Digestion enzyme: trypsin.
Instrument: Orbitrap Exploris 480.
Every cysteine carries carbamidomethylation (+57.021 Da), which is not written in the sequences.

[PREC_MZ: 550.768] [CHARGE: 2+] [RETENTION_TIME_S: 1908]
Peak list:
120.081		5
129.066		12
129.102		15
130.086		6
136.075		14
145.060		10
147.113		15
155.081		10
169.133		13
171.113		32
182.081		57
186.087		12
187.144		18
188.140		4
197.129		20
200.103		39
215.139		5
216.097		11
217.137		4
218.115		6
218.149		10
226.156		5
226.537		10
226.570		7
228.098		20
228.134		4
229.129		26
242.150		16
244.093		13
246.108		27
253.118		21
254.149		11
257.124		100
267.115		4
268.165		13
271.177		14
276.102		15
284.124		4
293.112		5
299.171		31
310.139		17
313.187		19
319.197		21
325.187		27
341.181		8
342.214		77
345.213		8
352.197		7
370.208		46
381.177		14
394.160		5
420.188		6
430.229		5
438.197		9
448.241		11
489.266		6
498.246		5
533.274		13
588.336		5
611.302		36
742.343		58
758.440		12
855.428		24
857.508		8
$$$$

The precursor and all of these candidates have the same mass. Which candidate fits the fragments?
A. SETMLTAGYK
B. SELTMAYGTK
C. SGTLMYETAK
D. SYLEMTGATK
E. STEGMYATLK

C, SGTLMYETAK. Looking at matched b and y ions, we get 1 for A, 1 for B, 9 for C, 2 for D and 1 for E.

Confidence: 0.99
Peaks accounted for: {"129.102": "y(1)-H2O", "130.086": "y(1)-NH3", "136.075": "Imm-Y", "145.060": "b(2)", "147.113": "y(1)", "218.115": "a(3)", "218.149": "y(2)", "228.098": "b(3)-H2O", "246.108": "b(3)", "319.197": "y(3)", "341.181": "b(4)-H2O", "394.160": "internal YET", "430.229": "y(4)-H2O", "448.241": "y(4)", "498.246": "y(9)-H2O++", "611.302": "y(5)", "742.343": "y(6)", "855.428": "y(7)"}
Looks chimeric with: NEVGLVGSPTK, charge 2, m/z 550.80; its peaks: b(2) 244.093, y(3) 345.213, y(5) 489.266, y(6) 588.336, y(8) 758.440, y(9) 857.508